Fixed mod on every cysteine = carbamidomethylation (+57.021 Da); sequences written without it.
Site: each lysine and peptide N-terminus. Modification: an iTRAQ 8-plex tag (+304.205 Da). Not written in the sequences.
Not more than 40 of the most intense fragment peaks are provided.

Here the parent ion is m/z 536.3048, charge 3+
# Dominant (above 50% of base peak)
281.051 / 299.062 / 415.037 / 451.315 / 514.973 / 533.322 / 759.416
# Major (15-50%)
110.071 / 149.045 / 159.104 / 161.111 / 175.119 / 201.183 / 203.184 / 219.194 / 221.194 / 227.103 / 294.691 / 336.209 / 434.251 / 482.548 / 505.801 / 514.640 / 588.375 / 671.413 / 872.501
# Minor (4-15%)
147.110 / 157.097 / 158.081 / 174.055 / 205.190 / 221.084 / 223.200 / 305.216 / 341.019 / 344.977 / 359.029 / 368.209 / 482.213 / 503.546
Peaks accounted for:
110.071,immonium H
294.691,y2²⁺
305.216,intact tag
336.209,y3-CH4SO²⁺
368.209,y3²⁺
434.251,b1
451.315,y1
514.973,parent-CH4SO³⁺
533.322,b2
588.375,y2
671.413,y3-CH4SO
759.416,b4
872.501,b5
Matches: {"EVPEIM[Oxidation]HK": "99%"}
Precursor mass error: -5.2 ppm
Share of listed intensity explained: 42%
Bonds covered: 6 of 7
Stretches of unproven order: P3-E4

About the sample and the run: The sample comes from Phaeodactylum tricornutum. The sample: material: cells; fraction: fraction 1. Instrument: LTQ Orbitrap Velos.